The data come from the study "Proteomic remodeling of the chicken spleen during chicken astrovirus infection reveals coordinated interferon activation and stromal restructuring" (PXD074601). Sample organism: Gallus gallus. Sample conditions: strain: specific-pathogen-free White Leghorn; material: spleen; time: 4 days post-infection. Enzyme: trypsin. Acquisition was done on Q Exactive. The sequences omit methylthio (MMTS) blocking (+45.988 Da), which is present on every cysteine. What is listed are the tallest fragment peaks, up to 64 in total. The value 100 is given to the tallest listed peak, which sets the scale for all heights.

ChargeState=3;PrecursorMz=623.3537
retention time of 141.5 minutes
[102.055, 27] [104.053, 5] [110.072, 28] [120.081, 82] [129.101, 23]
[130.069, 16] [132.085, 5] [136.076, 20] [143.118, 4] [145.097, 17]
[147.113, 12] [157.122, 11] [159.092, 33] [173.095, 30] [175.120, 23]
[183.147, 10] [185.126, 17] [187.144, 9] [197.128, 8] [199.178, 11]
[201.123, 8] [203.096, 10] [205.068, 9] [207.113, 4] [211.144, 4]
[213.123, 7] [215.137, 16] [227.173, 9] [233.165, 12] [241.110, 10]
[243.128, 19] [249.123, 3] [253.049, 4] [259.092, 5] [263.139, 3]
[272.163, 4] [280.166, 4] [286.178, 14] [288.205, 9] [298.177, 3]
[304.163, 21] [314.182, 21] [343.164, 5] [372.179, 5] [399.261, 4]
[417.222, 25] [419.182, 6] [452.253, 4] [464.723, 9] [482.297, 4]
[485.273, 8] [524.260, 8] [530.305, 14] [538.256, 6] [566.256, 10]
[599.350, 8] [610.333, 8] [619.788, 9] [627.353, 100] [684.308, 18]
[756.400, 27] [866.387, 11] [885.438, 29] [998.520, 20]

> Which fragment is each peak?
175.12 y1
417.22 y4
530.31 y5
627.35 y6
314.18 y6^2+
756.40 y7
885.44 y8
998.52 y9
173.10 b2
286.18 b3
399.26 b4
610.33 y6-NH3
482.30 b5-H2O
145.10 a2
272.16 int TIG
372.18 int LEE
102.06 Imm-E

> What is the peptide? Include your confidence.
TAILTTIGVLEEPLGNAR (prob. 99%)

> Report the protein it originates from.
Protein phosphatase 6 regulatory subunit 2 (PPP6R2, A0A8V0XL34), residues 326 to 343.

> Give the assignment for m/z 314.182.
m/z 314.182, ion y6^2+, the last 6 residues (PLGNAR), charge 2+.